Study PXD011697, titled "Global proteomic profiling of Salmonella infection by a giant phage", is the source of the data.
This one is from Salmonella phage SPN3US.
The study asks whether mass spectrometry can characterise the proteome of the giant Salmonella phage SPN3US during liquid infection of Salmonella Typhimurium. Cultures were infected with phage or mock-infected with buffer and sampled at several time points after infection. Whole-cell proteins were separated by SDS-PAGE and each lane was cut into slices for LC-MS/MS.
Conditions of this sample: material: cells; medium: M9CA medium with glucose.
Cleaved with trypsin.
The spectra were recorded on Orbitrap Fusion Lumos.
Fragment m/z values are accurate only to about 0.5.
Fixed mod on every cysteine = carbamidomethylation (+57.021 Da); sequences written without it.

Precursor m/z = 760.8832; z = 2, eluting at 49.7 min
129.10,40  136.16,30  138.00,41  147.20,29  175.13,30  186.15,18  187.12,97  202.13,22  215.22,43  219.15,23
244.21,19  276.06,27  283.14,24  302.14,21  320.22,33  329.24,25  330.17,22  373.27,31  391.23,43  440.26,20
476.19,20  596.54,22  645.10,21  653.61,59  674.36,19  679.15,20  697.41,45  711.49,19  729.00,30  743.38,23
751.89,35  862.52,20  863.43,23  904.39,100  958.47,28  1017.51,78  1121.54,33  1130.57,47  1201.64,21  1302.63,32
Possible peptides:
1. AM(+15.99)TALITEQHYAR | 99%
Chemical formula: C65H105N19O21S; Calculated mass: 1519.7453 Da; Precursor mass error: +4.3 ppm; Intensity explained: 42%; Bond coverage: 7 of 12; Observed mass: 1519.752 Da; Residues whose order the peaks leave open: A1-M2, T7-E8, Q9-A12
Fragment annotation:
129.10,40[unknown]  136.16,30[immonium Y]  138.00,41[unknown]  147.20,29[unknown]  175.13,30[y1]  186.15,18[unknown]  187.12,97[unknown]  202.13,22[unknown]  215.22,43[unknown]  219.15,23[b2]
244.21,19[unknown]  276.06,27[unknown]  283.14,24[unknown]  302.14,21[b3-H2O]  320.22,33[b3]  329.24,25[unknown]  330.17,22[unknown]  373.27,31[unknown]  391.23,43[b4 or y3-H2O]  440.26,20[unknown]
476.19,20[a5]  596.54,22[unknown]  645.10,21[unknown]  653.61,59[unknown]  674.36,19[y5]  679.15,20[unknown]  697.41,45[unknown]  711.49,19[unknown]  729.00,30[unknown]  743.38,23[unknown]
751.89,35[prec-H2O++]  862.52,20[unknown]  863.43,23[unknown]  904.39,100[y7]  958.47,28[b9-NH3]  1017.51,78[y8]  1121.54,33[unknown]  1130.57,47[y9]  1201.64,21[y10]  1302.63,32[y11]